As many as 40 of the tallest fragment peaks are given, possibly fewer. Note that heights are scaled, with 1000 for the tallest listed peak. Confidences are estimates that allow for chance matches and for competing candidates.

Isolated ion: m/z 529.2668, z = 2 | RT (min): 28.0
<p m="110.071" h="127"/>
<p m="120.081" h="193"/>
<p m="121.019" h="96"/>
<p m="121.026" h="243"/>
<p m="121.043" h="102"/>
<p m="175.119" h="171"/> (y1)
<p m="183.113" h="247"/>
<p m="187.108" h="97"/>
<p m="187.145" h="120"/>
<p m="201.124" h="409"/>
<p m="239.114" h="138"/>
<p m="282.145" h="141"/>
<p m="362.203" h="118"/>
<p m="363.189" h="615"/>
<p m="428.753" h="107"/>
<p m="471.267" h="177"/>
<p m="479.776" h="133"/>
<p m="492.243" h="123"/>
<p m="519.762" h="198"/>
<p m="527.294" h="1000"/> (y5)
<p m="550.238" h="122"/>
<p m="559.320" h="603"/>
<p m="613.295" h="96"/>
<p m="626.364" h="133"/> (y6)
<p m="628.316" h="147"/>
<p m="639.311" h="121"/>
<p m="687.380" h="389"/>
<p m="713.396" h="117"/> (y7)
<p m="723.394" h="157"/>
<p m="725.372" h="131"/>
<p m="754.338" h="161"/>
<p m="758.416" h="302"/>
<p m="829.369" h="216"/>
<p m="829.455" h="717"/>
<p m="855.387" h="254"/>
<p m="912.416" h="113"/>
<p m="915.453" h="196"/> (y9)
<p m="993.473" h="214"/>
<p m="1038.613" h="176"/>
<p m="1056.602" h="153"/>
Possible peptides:
1. AADSSVPSAPR	99%
Modified residues: none
Elemental formula: C43H72N14O17
Calculated monoisotopic mass: 1056.5200 Da
Mass error: -0.9 ppm
Intensity explained: 18%
Protein: Kunitz-type protease inhibitor 2 (SPINT2, O43291)
Residues: 105-115
Taxon: Homo sapiens

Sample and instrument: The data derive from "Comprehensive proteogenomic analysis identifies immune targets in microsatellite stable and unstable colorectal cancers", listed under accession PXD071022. Species: Homo sapiens. Protease digestion: not performed. Mass spectrometer: Orbitrap Ascend.